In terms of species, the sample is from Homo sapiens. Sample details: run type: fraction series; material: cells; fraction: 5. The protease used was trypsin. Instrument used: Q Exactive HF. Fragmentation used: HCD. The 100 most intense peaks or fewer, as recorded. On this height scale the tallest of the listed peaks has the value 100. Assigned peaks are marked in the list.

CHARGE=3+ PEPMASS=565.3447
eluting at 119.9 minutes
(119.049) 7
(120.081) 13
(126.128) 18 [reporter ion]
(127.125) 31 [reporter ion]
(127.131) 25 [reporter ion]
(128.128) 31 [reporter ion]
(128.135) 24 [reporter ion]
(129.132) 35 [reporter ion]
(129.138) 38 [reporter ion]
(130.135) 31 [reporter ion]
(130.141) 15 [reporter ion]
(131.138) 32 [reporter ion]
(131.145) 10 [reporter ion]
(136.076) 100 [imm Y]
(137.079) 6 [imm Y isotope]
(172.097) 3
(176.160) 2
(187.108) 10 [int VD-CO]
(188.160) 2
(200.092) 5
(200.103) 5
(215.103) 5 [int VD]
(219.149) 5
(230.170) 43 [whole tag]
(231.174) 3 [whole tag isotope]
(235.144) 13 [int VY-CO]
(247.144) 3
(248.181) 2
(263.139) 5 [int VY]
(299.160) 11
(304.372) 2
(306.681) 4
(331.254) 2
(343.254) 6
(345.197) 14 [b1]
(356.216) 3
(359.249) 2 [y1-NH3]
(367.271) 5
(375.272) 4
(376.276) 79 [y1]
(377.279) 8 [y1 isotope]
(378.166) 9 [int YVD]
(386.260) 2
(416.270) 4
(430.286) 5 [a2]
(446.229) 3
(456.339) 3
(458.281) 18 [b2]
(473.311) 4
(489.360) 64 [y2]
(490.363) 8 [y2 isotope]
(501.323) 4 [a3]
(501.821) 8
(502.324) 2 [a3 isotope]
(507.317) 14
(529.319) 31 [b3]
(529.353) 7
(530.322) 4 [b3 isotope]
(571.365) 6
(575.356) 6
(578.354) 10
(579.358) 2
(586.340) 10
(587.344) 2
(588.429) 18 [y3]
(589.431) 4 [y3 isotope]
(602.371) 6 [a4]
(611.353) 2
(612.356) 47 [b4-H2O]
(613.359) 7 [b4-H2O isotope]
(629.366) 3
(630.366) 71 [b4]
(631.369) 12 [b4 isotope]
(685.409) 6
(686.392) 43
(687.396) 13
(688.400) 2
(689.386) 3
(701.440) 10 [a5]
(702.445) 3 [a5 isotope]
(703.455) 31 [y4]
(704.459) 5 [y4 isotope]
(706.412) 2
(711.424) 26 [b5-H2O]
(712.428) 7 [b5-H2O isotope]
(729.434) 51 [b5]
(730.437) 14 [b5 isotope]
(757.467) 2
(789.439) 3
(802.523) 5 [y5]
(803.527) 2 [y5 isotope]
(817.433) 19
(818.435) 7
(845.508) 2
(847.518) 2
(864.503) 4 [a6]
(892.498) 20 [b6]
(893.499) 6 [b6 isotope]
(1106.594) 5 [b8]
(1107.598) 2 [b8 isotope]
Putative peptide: (tmt)-DLATVYVDVLK(tmt)
P(correct): 99%
Molecular formula: C73[13C]8H134N14[15N]2O22; Error: +3.2 ppm; Matched intensity: 80%; Backbone bonds with an ion: 10 of 10; Species: Homo sapiens
Probably mixed in: (tmt)-LIDDMVAQAMK(tmt) [z=3] - b2 (456.339) | y2 (507.317) | b3 (571.365) | y3 (578.354) | b4 (686.392) | y4 (706.412) | b5 (817.433)